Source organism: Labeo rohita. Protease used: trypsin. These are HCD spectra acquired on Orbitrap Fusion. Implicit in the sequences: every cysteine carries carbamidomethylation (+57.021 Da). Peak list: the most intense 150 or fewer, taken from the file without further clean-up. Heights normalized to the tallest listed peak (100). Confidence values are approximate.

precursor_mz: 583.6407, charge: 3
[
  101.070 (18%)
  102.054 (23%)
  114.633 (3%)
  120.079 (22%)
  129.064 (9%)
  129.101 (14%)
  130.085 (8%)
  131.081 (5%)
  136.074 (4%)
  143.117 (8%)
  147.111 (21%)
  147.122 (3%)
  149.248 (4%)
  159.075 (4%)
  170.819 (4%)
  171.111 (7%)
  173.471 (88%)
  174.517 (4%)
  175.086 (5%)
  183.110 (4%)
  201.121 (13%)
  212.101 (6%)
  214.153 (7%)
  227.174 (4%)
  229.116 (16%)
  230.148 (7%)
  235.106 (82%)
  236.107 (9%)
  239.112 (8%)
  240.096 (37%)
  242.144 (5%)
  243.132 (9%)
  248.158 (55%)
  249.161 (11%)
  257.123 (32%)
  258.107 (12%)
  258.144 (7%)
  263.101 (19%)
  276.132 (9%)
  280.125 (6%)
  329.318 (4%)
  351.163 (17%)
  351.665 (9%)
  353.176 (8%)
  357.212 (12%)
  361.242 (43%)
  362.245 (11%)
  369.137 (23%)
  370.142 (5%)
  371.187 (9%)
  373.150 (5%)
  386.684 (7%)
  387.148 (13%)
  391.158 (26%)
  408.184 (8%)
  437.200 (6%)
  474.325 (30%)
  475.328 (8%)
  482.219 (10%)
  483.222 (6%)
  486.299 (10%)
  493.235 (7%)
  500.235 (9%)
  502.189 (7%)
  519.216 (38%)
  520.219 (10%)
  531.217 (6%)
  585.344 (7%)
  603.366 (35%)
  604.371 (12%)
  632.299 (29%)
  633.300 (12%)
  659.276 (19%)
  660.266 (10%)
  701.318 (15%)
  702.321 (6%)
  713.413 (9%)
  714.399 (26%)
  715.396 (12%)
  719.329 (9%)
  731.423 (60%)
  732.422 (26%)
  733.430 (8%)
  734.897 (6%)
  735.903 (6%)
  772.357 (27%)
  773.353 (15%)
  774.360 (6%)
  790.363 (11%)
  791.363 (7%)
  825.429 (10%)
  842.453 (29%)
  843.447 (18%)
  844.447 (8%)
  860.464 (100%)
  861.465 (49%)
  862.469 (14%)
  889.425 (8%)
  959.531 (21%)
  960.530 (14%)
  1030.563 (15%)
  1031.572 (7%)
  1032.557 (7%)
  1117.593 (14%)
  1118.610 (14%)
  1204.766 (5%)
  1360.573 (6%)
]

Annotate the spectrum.
147.111	y1 +K
248.158	y2 +T
361.242	y3 +L
474.325	y4 +L
603.366	y5 +E
731.423	y6 +Q
860.464	y7 +E
959.531	y8 +V
1030.563	y9 +A
1117.593	y10 +S
263.101	b2 +DF
391.158	b3 +Q
519.216	b4 +Q
632.299	b5 +L
719.329	b6 +S
790.363	b7 +A
889.425	b8 +V
129.101	y1-18
130.085	y1-17
230.148	y2-18
713.413	y6-18
714.399	y6-17
357.212	y6-18^2
842.453	y7-18
734.897	y13-18^2
373.150	b3-18
502.189	b4-17
701.318	b6-18
772.357	b7-18
235.106	a2
131.081	int. SA-28
143.117	int. AV-28
159.075	int. SA
171.111	int. AV
183.110	int. LS-18
201.121	int. LS
227.174	int. LL
229.116	int. VE
240.096	int. EQ-18
243.132	int. EL
257.123	int. QQ
258.107	int. EQ
258.144	int. SAV
276.132	int. FQ
353.176	int. QEL-18
369.137	int. EQE-18
371.187	int. QEL
387.148	int. EQE
101.070	Imm-Q
102.054	Imm-E
120.079	Imm-F
236.107	a2 isotope
249.161	y2 isotope
362.245	y3 isotope
370.142	int. EQE-18 isotope
475.328	y4 isotope
520.219	b4 isotope
604.371	y5 isotope
633.300	b5 isotope
702.321	b6-18 isotope
715.396	y6-17 isotope
732.422	y6 isotope
733.430	y6 2nd isotope
791.363	b7 isotope
861.465	y7 isotope
862.469	y7 2nd isotope
960.530	y8 isotope
1031.572	y9 isotope

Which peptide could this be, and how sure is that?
{"DFQQLSAVEQELLTK": 0.99}

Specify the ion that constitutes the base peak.
At m/z 860.464: y7, corresponding to the last 7 residues (EQELLTK), charge 1+.

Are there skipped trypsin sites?
No.

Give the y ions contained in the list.
y1, y2, y3, y4, y5, y6, y7, y8, y9 and y10.

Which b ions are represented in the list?
b2, b3, b4, b5, b6, b7 and b8.